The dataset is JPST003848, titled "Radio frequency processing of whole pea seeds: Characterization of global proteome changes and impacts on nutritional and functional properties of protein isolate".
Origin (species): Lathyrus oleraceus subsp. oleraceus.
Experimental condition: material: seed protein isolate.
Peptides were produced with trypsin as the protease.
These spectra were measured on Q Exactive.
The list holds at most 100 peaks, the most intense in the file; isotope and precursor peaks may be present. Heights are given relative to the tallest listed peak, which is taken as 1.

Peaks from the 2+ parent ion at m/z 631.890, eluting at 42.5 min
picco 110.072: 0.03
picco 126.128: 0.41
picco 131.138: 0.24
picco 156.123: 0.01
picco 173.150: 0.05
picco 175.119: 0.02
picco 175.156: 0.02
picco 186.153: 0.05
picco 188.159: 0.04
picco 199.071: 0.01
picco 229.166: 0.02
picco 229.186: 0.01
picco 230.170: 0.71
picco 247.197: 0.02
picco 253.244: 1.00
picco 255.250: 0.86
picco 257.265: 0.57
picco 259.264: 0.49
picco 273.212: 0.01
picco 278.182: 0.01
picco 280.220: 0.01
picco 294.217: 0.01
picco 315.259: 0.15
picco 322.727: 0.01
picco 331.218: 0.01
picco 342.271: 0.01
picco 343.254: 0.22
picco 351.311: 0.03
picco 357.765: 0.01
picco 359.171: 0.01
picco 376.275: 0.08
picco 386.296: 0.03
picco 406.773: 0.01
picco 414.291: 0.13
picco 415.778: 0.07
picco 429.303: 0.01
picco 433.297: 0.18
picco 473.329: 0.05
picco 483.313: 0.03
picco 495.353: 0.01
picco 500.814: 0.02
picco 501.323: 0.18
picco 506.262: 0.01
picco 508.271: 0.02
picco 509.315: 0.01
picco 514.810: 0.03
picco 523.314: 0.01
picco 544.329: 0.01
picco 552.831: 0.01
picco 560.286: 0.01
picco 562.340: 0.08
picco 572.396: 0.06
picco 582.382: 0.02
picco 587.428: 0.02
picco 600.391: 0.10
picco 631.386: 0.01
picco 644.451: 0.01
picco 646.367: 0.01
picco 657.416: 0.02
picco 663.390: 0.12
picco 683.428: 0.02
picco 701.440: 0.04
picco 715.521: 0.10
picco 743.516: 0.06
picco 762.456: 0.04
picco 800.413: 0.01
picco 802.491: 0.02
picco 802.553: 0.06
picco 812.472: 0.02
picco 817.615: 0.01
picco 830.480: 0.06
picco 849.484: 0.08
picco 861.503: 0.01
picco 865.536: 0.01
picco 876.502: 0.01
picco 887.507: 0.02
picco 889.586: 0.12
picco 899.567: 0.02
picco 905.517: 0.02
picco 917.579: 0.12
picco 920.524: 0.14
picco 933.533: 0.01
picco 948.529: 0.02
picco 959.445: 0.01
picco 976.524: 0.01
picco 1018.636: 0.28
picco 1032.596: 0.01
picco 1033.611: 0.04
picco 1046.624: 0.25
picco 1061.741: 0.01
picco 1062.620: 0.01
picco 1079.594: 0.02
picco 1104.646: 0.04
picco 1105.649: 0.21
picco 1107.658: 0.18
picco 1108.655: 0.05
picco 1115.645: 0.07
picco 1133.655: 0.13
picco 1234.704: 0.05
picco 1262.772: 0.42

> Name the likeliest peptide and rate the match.
1. [TMT6plex]-LASVTEGK[TMT6plex]: 99%

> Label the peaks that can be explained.
230.170 = tag ion | 1262.772 = parent+ | 126.128 = tag reporter | 131.138 = tag reporter | 343.254 = b1+ | 501.323 = b3+ | 433.297 = y2+ | 315.259 = a1+ | 920.524 = y7+ | 414.291 = b2+ | 663.390 = y4+ | 600.391 = b4+ | 562.340 = y3+ | 849.484 = y6+ | 376.275 = y1+ | 572.396 = a4+ | 830.480 = b6+ | 473.329 = a3+ | 701.440 = b5+ | 762.456 = y5+ | 483.313 = b3-H2O+ | 386.296 = a2+ | 582.382 = b4-H2O+ | 683.428 = b5-H2O+ | 887.507 = b7+ | 802.491 = a6+ | 812.472 = b6-H2O+ | 544.329 = y3-H2O+

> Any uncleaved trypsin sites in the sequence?
No.

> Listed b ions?
b1, b2, b3, b4, b5, b6 and b7.